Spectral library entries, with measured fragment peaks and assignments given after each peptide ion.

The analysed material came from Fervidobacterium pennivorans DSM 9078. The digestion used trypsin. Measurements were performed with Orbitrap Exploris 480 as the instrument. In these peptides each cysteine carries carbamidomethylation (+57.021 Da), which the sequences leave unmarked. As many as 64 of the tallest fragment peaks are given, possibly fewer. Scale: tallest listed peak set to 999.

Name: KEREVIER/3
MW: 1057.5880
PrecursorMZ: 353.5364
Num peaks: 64
129.102 283
130.086 78
136.076 99
141.066 21
147.113 88
158.093 35 y1-NH3+
175.119 262 y1+
186.088 19
189.087 37
197.129 37
199.113 22 b3-NH3++
199.180 42
203.104 20
215.139 23
217.081 25
218.151 29
225.098 18
226.552 159
239.114 21
249.637 80
258.147 22 b2+
262.150 22
263.635 78 b4-NH3++
269.125 43
276.156 28
286.149 31 y2-H2O+
287.137 33 y2-NH3+
299.172 70
304.162 151 y2+
307.683 30
313.170 45 b5-NH3++
326.158 19
335.194 18
341.857 23
342.185 18
345.698 25
347.861 409 prec-NH3+++
372.164 28
390.211 36
392.722 28 y6-NH3++
400.217 20 y3-NH3+
401.232 140 y6++
415.191 20 int ERE
417.245 199 y3+
450.252 22
456.749 140 y7-H2O++
465.753 999 y7++
470.746 35
477.234 24
478.234 51
479.752 41
486.270 25
500.262 50
503.292 58
514.262 33 int EREV
516.314 59 y4+
526.261 33 b4-NH3+
586.334 38
591.316 61
597.333 19
625.326 64 b5-NH3+
627.345 54 y5-H2O+
645.361 59 y5+
756.387 50
ID confidence: near certain, 99%